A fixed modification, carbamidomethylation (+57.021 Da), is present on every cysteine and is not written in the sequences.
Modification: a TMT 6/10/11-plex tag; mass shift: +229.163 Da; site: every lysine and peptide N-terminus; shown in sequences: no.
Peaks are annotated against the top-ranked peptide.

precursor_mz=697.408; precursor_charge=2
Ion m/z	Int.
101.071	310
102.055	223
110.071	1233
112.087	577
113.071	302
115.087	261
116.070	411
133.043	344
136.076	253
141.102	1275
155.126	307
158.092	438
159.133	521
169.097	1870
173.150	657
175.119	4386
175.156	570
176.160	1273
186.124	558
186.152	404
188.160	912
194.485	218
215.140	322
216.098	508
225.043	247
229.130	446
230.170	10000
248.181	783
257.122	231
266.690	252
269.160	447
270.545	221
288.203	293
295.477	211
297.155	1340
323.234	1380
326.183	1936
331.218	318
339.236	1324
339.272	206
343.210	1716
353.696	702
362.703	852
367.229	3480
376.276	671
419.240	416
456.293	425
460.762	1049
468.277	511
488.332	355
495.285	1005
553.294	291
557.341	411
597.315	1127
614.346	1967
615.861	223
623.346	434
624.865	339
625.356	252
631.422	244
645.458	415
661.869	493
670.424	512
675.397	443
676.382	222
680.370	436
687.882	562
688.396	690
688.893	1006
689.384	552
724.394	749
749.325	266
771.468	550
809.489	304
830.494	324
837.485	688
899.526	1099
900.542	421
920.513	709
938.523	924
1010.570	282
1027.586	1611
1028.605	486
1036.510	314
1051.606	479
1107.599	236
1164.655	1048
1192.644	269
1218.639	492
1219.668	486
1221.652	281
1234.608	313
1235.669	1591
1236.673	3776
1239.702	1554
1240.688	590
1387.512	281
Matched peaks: {"y1": 175.12, "y3": 343.21, "y4": 456.29, "y5": 557.34, "y6": 670.42, "y7": 771.47, "y8": 899.53, "y9": 1027.59, "b1": 367.23, "b2": 495.29, "b3": 623.35, "b4": 724.39, "b5": 837.49, "b5^2": 419.24, "b6": 938.52, "b7": 1051.61, "y1-NH3": 158.09, "y2-NH3": 229.13, "y3-NH3": 326.18, "y9-NH3": 1010.57, "b6-H2O": 920.51, "b6-H2O^2": 460.76, "a1": 339.24, "parent-H2O^2": 688.40, "parent-NH3^2": 688.89, "Imm-Q": 101.07, "Imm-H": 110.07, "Imm-R-NH3": 112.09, "intact tag": 230.17}
Shortlist:
1. HQQTITIPAR [near certain]
Chemical formula: C58[13C]4H105N18[15N]O17
Backbone bonds with an ion: 8 of 9
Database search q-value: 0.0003
From protein: Complement C3 (C3, Q2UVX4)
Organism: Bos taurus

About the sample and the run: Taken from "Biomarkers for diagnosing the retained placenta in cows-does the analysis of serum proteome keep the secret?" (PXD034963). Sample from Bos taurus. The study asked whether the serum proteome of dairy cows reveals biomarkers of retained placenta. Serum collected 12-24 h after calving from 9 cows with retained placenta and 6 with physiologic puerperium was compared by TMT-labelled LC-MS/MS, with each run holding five samples plus a pooled internal standard. Peptides were generated by digestion with trypsin. Instrument = Q Exactive.